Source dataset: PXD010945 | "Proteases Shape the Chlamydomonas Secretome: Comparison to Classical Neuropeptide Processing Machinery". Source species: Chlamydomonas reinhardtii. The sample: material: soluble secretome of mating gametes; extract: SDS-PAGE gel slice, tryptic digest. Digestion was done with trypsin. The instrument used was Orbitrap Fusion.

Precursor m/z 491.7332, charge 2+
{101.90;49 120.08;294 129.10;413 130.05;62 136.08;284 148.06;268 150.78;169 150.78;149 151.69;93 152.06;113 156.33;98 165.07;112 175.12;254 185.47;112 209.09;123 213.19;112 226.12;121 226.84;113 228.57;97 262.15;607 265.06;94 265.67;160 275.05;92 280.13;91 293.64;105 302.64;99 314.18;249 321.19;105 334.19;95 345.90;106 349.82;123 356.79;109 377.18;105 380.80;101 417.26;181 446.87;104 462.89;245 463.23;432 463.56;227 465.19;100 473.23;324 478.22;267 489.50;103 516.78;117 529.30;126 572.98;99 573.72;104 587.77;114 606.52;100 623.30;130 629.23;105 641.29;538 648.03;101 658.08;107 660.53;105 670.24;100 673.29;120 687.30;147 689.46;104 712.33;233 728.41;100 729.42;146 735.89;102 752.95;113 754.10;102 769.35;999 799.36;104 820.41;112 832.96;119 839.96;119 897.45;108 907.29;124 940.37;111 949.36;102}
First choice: GGVGAYTDSR
Assignment confidence: 0.99
Theoretical neutral mass: 981.4516 Da; Precursor mass error: +0.3 ppm; Matched intensity: 31%; Measured neutral mass: 981.452 Da
Peak labels:
769.35 y7
262.15 y2
641.29 y5
463.23 y9(2+)
136.08 immonium Y
478.22 y4
175.12 y1
712.33 y6
377.18 y3